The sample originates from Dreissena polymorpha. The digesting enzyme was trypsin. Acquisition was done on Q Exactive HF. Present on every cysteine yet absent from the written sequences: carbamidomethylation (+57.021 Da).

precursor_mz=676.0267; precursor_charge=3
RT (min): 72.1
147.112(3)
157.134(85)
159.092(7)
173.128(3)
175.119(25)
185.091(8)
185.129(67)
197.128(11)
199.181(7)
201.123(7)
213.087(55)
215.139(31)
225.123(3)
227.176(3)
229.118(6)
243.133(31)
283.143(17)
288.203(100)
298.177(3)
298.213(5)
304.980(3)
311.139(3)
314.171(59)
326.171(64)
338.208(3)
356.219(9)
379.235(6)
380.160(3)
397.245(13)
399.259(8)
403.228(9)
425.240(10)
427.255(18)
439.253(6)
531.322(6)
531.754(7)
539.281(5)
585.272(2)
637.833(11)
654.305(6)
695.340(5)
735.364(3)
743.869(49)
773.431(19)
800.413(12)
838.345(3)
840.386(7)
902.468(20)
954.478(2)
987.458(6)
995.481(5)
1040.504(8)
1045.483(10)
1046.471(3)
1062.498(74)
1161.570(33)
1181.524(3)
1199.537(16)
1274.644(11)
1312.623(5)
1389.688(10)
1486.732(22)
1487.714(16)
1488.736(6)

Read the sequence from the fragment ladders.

Neutral precursor mass: 2025.058 Da, from m/z 676.0267 at charge 3+.

y fragments, read from the C-terminus, starting with one water and one proton (19.018):
y1 175.119: +156.101 = R
y2 288.203: +113.084 = L/I
y3 403.228: +115.025 = D
y4 531.322: +128.094 = K
y6 773.431: +242.109 = a gap consistent with E + L/I, or N + Q
y7 902.468: +129.037 = E
y8 1062.498: +160.030 = C(+57.02)
y9 1161.570: +99.072 = V
y10 1274.644: +113.074 = L/I
y11 1389.688: +115.044 = D
y12 1486.732: +97.044 = P
Whole peptide (MH+) minus the last y ion: 539.33 = an open gap

b ions read from the N-terminal end; the starting point is a proton (1.007):
b2 185.129: +184.122 = a gap consistent with A + L/I
b3 314.171: +129.042 = E
b4 427.255: +113.084 = L/I

b 427.255 plus y 1486.732 differs from the neutral mass plus two protons by 113.09 = L/I

Sequence with mass gaps: [184.122 Da]ELLPDLVCE[242.109 Da]KDLR. L = Leu or Ile.

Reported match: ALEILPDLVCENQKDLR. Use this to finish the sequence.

184.122: AL, 184.121 by calculation
242.109: NQ, 242.102 by calculation
Total: 2025.056 Da calculated, 2025.058 Da from the precursor.

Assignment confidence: very high, 99%
Matched peaks: 157.134 = a(2), 175.119 = y(1), 185.091 = internal PD-CO, 185.129 = b(2), 199.181 = internal IL-CO, 201.123 = internal DL-CO, 213.087 = internal PD, 215.139 = internal LE-CO, 225.123 = internal LE-H2O, 227.176 = internal IL, 229.118 = internal DL, 243.133 = internal LE, 288.203 = y(2), 314.171 = b(3), 326.171 = internal LPD, 338.208 = internal LEI-H2O, 356.219 = internal LEI, 399.259 = a(4), 403.228 = y(3), 425.240 = internal PDLV, 427.255 = b(4), 439.253 = internal ILPD, 531.322 = y(4), 531.754 = y(8)²⁺, 585.272 = internal PDLVC, 637.833 = y(10)²⁺, 695.340 = y(11)²⁺, 735.364 = y(12)-NH3²⁺, 743.869 = y(12)²⁺, 773.431 = y(6), 800.413 = y(13)²⁺, 902.468 = y(7), 1045.483 = y(8)-NH3, 1062.498 = y(8), 1161.570 = y(9), 1274.644 = y(10), 1389.688 = y(11), 1486.732 = y(12)